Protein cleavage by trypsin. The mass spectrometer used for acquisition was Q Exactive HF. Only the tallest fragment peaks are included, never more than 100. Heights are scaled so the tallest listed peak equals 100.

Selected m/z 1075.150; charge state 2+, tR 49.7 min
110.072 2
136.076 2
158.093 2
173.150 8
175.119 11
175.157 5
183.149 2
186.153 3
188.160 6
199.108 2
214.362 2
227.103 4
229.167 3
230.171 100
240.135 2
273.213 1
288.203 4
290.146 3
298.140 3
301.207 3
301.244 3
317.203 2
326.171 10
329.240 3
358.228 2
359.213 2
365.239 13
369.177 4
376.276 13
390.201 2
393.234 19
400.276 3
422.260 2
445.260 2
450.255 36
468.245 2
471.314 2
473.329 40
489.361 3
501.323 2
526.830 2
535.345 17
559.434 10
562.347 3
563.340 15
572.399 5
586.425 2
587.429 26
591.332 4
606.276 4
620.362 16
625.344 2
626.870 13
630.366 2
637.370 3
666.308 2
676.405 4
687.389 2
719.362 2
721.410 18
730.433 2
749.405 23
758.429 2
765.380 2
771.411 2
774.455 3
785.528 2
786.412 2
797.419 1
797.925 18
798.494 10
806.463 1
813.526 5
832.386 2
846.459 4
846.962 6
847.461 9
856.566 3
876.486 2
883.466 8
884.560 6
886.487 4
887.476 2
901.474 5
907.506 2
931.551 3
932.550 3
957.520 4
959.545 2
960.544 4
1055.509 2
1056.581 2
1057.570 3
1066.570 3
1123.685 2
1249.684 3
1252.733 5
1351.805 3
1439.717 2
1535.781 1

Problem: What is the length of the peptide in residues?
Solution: The peptide has 14 residues.

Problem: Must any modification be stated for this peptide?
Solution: Yes. Modification(s): a TMT 6/10/11-plex tag on the N-terminus, a TMT 6/10/11-plex tag on K1 and a TMT 6/10/11-plex tag on K14.

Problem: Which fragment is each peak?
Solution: 230.17: tag ion; 473.33: y2; 587.43: b1; 626.87: b8++; 376.28: y1; 798.49: y5; 559.43: a1; 326.17: int. EVP; 884.56: b4; 813.53: b3; 572.40: y3; 1252.73: b8; 676.41: b9++; 369.18: int. EAPA; 562.35: b7++; 1351.81: b9; 856.57: a4; 298.14: int. PEA; 468.25: int. PAAEV; 1123.69: b7; 785.53: a3; 240.14: int. APA

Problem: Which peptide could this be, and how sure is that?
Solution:
* [TMT6plex]-K[TMT6plex]PEAPAAEVPEVPK[TMT6plex] [firm, 99%]

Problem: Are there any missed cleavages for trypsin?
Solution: No missed cleavages.